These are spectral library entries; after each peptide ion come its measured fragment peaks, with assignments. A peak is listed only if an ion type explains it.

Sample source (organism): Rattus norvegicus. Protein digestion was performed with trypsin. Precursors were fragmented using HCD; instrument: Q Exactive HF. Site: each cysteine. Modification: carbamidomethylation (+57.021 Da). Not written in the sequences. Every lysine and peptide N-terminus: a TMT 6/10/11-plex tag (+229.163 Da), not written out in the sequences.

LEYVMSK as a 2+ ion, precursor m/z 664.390
136.076=0.101 = imm Y
230.171=1.000 = cleaved tag
315.259=0.098 = a1+
343.253=0.138 = b1+
376.276=0.379 = y1+
463.310=0.119 = y2+
472.300=0.105 = b2+
594.352=0.106 = y3+
693.416=0.074 = y4+
706.439=0.182 = a4+
734.434=0.103 = b4+
856.485=0.096 = y5+
865.474=0.064 = b5+
985.525=0.112 = y6+
Confidence: 99%

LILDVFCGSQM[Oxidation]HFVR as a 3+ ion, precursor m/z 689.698
110.072=0.223 = imm H
120.081=1.000 = imm F
133.043=0.298 = imm C(cam)
175.119=0.248 = y1+
230.171=0.354 = cleaved tag
343.255=0.104 = b1+
421.256=0.142 = y3+
456.339=0.161 = b2+
558.315=0.173 = y4+
684.452=0.991 = b4+
783.519=0.671 = b5+
913.464=0.235 = y8-CH4SO+
930.590=0.263 = b6+
977.466=0.209 = y8+
1073.500=0.205 = y9-CH4SO+
1137.492=0.138 = y9+
Confidence: 99%

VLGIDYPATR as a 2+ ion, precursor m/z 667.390
136.076=0.189 = imm Y
175.119=0.642 = y1+
230.171=0.559 = cleaved tag
301.244=0.276 = a1+
329.240=0.580 = b1+
442.326=0.134 = b2+
607.321=1.000 = y5+
727.459=0.720 = b5+
890.515=0.148 = b6+
892.453=0.123 = y8+
1005.539=0.282 = y9+
Confidence: 99%

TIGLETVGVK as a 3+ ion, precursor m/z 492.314
102.055=0.343 = imm E
230.171=0.274 = cleaved tag
376.276=0.601 = y1+
444.304=0.069 = b2+
475.345=0.199 = y2+
501.324=0.294 = b3+
532.366=1.000 = y3+
614.409=0.355 = b4+
631.440=0.097 = y4+
743.451=0.348 = b5+
826.490=0.270 = b6-H2O+
844.499=0.239 = b6+
Confidence: 99%